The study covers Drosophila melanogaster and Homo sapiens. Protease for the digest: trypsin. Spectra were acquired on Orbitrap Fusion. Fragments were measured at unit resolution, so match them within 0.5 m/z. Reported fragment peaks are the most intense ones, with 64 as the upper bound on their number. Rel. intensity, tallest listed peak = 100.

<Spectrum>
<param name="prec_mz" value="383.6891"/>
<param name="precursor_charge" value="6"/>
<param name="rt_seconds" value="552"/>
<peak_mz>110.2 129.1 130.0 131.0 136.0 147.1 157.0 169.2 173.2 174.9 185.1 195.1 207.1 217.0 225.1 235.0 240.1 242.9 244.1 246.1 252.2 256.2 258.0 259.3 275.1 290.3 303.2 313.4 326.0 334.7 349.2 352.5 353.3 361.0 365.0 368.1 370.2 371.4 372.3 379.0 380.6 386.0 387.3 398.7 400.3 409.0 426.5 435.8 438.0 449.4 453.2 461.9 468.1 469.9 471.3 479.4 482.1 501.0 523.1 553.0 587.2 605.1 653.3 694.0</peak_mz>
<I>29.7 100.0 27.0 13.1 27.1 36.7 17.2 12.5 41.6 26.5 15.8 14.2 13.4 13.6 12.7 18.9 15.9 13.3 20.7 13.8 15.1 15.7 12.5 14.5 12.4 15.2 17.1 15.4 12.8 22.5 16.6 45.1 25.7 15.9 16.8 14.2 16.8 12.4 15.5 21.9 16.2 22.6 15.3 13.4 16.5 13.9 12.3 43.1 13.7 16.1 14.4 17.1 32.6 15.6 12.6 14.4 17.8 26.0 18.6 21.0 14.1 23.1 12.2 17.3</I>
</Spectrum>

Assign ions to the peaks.
147.1 y1; 246.1 y2; 694.0 y6; 256.2 b2; 468.1 b4; 605.1 b5; 303.2 b5++; 435.8 b7++; 587.2 b5-H2O; 129.1 a1 or y1-H2O

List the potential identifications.
RVPDHHQLDSDTTTHSHSVK, fairly confident, 90%

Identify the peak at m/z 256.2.
m/z 256.2 represents b2, namely the first 2 residues (RV), charge 1+.